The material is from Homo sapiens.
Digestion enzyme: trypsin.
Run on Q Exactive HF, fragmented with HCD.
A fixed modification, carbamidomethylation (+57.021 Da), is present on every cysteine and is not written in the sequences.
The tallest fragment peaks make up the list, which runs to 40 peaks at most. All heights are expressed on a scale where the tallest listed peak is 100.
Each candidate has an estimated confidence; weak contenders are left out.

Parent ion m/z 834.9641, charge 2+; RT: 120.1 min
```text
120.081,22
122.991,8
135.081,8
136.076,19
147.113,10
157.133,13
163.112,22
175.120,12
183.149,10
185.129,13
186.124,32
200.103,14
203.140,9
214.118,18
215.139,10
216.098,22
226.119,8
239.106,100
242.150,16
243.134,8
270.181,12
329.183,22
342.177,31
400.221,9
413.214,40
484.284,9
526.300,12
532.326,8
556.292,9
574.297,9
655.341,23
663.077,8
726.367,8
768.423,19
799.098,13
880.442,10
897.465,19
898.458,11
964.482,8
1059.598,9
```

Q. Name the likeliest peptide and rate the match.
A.
1) NVQALEIELQSQLAL [confident, 99%]

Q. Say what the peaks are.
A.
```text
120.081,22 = unknown
122.991,8 = unknown
135.081,8 = unknown
136.076,19 = unknown
147.113,10 = unknown
157.133,13 = unknown
163.112,22 = unknown
175.120,12 = unknown
183.149,10 = unknown
185.129,13 = y2-H2O
186.124,32 = a2
200.103,14 = unknown
203.140,9 = y2
214.118,18 = b2
215.139,10 = unknown
216.098,22 = unknown
226.119,8 = unknown
239.106,100 = unknown
242.150,16 = unknown
243.134,8 = unknown
270.181,12 = unknown
329.183,22 = internal LQS
342.177,31 = b3
400.221,9 = internal SQLA
413.214,40 = b4
484.284,9 = unknown
526.300,12 = b5
532.326,8 = unknown
556.292,9 = unknown
574.297,9 = unknown
655.341,23 = b6
663.077,8 = unknown
726.367,8 = unknown
768.423,19 = b7
799.098,13 = unknown
880.442,10 = b8-NH3
897.465,19 = b8
898.458,11 = unknown
964.482,8 = unknown
1059.598,9 = unknown
```

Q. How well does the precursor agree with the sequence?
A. Compared with the calculated m/z (834.9620), the error amounts to +2.5 ppm.

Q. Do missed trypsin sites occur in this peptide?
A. Zero.

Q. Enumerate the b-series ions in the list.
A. b2, b3, b4, b5, b6, b7 and b8.

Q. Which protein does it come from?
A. Keratin, type I cytoskeletal 10 (KRT10, P13645), residues 371 to 385.